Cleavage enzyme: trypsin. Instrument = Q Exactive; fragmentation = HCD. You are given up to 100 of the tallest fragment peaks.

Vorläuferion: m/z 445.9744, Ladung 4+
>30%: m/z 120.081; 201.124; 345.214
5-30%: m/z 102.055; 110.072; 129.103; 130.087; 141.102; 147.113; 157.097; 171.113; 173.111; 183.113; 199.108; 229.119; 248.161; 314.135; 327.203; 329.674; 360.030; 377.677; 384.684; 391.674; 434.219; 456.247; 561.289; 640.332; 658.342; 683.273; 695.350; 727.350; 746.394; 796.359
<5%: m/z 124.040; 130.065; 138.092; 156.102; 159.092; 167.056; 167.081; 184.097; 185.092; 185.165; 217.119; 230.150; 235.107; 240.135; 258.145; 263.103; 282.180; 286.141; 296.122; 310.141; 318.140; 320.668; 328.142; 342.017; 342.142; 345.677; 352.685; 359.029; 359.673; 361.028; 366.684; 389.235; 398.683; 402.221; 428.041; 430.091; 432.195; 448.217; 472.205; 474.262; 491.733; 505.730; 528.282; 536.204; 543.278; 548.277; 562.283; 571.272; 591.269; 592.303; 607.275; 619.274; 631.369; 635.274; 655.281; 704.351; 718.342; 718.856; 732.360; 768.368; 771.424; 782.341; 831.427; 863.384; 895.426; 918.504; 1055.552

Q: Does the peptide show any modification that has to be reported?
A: Yes, the peptide carries oxidation on M5.

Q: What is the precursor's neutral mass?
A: Subtract 1.00728 from the m/z and multiply the result by 4: 1779.868 Da.

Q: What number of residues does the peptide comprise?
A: 16 residues.

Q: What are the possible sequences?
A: DLVGM[Oxidation]GHHFLPSEPTK
Confidence: confident
Runners-up: none found

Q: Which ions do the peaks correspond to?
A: imm(E) (102.055) | imm(H) (110.072) | imm(F) (120.081) | y1-H2O (129.103) | y1-NH3 (130.087) | y1 (147.113) | int. VG (157.097) | int. PS-H2O (167.081) | int. PT-CO (171.113) | y3 2+ (173.111) | int. PS (185.092) | int. PT (199.108) | a2 (201.124) | b2 (229.119) | y2-H2O (230.150) | y2 (248.161) | int. PSE-H2O (296.122) | int. PSE (314.135) | y6-H2O 2+ (320.668) | y3-H2O (327.203) | y6 2+ (329.674) | y3 (345.214) | b8 2+ (432.195) | y4-H2O (456.247) | b9 2+ (505.730) | y9 2+ (528.282) | y5-H2O (543.278) | y5 (561.289) | y6-H2O (640.332) | y6 (658.342) | y13-CH4SO 2+ (695.350) | y13-H2O 2+ (718.342) | y13 2+ (727.350) | y14-NH3 2+ (768.368) | y7 (771.424) | b8 (863.384) | y8 (918.504) | y9 (1055.552)

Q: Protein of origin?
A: Polyhomeotic-like protein 2 (PHC2, Q8IXK0), residues 778 to 793.

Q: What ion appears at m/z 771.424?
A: The peak at m/z 771.424 belongs to y7, i.e. the last 7 residues (LPSEPTK), charge 1+.

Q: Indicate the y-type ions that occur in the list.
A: y1, y2, y3, y5, y6, y7, y8, y9 and y13.

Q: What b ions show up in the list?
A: b2, b8 and b9.